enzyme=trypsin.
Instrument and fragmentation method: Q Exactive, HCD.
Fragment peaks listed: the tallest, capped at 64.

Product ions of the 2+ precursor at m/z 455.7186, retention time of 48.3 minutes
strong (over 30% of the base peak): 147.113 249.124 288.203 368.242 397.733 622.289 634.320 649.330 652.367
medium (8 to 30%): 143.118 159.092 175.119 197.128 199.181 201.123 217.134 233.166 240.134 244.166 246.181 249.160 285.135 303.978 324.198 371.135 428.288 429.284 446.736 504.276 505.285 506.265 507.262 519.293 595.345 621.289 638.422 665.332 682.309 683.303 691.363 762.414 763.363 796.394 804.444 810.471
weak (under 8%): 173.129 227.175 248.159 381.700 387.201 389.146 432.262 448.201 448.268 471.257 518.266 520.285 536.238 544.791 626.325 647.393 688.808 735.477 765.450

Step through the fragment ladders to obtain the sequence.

Precursor m/z 455.7186, charge 2+, neutral mass 909.423 Da.

y series, C-terminal end first, starting from the mass of water plus a proton (19.018):
y1 147.113: +128.095 = K
y2 246.181: +99.068 = V
y3 432.262: +186.081 = W
y4 519.293: +87.031 = S
y5 634.320: +115.027 = D
y6 763.363: +129.043 = E
Spacing between the final y ion and MH+: 147.07 = F

Peptide: FEDSWVK | calculated mass: 909.423 Da.

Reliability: firm
Ions assigned: 147.113 y1; 246.181 y2; 432.262 y3; 519.293 y4; 634.320 y5; 763.363 y6; 249.124 a2; 159.092 immonium W